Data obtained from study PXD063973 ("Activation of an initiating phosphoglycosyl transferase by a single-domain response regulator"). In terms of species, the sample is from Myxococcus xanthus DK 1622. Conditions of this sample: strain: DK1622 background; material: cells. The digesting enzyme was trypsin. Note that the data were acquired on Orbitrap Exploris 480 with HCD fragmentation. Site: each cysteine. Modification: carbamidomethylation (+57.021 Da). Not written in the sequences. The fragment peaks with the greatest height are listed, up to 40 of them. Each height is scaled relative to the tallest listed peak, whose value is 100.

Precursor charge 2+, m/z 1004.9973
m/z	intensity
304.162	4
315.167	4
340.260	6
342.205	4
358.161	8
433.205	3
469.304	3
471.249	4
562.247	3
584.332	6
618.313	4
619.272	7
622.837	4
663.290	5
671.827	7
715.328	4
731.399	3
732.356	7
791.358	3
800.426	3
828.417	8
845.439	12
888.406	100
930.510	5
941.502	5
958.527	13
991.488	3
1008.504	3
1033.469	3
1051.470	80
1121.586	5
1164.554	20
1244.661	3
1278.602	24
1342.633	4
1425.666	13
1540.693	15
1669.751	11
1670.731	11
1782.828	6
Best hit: LLLEDFNIYPQTEEER
ID confidence: 99%
Monoisotopic mass: 2007.9789 Da
Precursor mass error: +0.6 ppm
Intensity explained: 83%
Backbone bonds with an ion: 13 of 15
Source protein: Helicase HerA central domain-containing protein (MXAN_4539, Q1D3R6)
Protein positions: 429-444
Assignments:
y7: 888.41
y8: 1051.47
y10: 1278.60
y9: 1164.55
y12: 1540.69
y11: 1425.67
b8: 958.53
b7: 845.44
y13: 1669.75
int(LED): 358.16
b7-NH3: 828.42
b3: 340.26
y14: 1782.83
b5: 584.33
b9: 1121.59
b8-NH3: 941.50
y5: 663.29
y2: 304.16
int(LLED): 471.25
y4: 562.25
b6: 731.40
y8-H2O: 1033.47
y6: 791.36
b4: 469.30
y3: 433.21